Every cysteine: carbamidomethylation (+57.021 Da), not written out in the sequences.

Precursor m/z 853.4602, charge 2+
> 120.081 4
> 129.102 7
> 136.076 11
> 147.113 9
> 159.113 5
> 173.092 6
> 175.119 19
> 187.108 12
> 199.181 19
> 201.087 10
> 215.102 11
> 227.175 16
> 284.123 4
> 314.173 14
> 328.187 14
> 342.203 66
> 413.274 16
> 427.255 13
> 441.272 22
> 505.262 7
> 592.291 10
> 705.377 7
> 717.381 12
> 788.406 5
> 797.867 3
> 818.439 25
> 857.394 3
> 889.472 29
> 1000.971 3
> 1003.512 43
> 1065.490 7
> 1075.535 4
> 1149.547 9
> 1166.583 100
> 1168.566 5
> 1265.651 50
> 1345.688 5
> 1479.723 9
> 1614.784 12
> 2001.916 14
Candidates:
* ILDVVYNATSNELVR (confidence 99%)
Mods: none
Error: +0.7 ppm
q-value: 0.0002
Protein match: 40S ribosomal protein S8 (Tb08.11J15.560, Q57YL6)
Position in protein: 78-92
Taxon: Trypanosoma brucei
Measured neutral mass: 1704.906 Da
Peak labels: 1166.583 y10 | 342.203 b3 | 1265.651 y11 | 1003.512 y9 | 889.472 y8 | 818.439 y7 | 441.272 b4 | 199.181 a2 | 175.119 y1 | 413.274 a4 | 227.175 b2 | 328.187 internal-LDV | 314.173 internal-DVV | 427.255 internal-LDVV | 187.108 internal-DV-CO | 136.076 imm(Y) | 215.102 internal-DV | 1149.547 y10-NH3 | 173.092 internal-AT | 788.406 y14-NH3++

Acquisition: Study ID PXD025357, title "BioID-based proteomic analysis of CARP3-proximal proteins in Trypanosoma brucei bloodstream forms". organism=Trypanosoma brucei. The study asks which proteins lie close to the flagellar tip protein CARP3, which is needed for social motility and tsetse fly salivary gland colonization in Trypanosoma brucei. Conditions of this sample: material: cells; time: bloodstream form. The digestion used trypsin. Run on Q Exactive. Multiply charged fragments may be listed at their singly charged m/z, since the data were charge-deconvoluted.